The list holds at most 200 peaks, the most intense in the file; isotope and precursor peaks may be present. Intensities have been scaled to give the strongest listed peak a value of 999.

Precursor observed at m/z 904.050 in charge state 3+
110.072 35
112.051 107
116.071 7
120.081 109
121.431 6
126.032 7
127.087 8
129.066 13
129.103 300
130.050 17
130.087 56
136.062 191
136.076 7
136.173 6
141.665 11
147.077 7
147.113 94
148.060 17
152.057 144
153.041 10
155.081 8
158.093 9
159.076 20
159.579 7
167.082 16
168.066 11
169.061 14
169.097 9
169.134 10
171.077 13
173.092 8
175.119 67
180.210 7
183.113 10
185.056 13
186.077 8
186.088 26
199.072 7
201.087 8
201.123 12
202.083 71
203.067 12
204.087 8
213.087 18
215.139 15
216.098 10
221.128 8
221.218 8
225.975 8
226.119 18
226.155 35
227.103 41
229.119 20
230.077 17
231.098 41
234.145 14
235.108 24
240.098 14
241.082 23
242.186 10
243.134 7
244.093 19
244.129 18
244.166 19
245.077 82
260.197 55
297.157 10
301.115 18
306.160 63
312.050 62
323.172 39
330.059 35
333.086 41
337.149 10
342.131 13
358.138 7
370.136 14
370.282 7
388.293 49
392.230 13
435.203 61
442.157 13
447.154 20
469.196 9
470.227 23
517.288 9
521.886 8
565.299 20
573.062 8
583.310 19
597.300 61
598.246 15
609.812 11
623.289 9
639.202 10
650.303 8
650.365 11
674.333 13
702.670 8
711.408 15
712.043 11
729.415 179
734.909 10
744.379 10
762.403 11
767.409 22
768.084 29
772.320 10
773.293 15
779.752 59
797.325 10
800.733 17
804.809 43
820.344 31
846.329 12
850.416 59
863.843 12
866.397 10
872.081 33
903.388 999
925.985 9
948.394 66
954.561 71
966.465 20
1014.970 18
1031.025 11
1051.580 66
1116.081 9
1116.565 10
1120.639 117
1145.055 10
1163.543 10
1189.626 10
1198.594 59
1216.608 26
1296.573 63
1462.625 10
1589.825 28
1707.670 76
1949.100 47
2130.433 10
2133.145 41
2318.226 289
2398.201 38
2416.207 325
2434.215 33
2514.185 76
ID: GQDS[Phospho]PVRQPS[Phospho]LS[Phospho]PS[Phospho]PKPEDKLK
Certainty: probable, 95%
Close rivals: nothing close
Modified residues: phosphorylation on S4, phosphorylation on S10, phosphorylation on S12 and phosphorylation on S14
Calculated monoisotopic mass: 2709.1255 Da
Cleavages seen: 10 of 21
Precursor neutral mass: 2709.128 Da
Fragment matches: y1 147.11; y2 260.20; y3 388.29; y6 729.42; y8 954.56; y10++ 609.81; b2 186.09; b3 301.12; b7 820.34; b8 948.39; y1-H2O 129.10; y1-NH3 130.09; y2-H2O 242.19; y3-H2O 370.28; y6-H2O 711.41; y10-H3PO4 1120.64; b2-NH3 169.06; b4-H3PO4 370.14; b8-H3PO4 850.42; a2 158.09

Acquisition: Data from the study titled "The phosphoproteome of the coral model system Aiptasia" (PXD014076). The sample was sourced from Exaiptasia diaphana. Experimental condition: material: whole anemones; extract: TiO2 phosphopeptide enrichment after high pH fractionation. The digestion used trypsin. Fragment m/z values are singly charged equivalents where a charge could be assigned, and as recorded otherwise.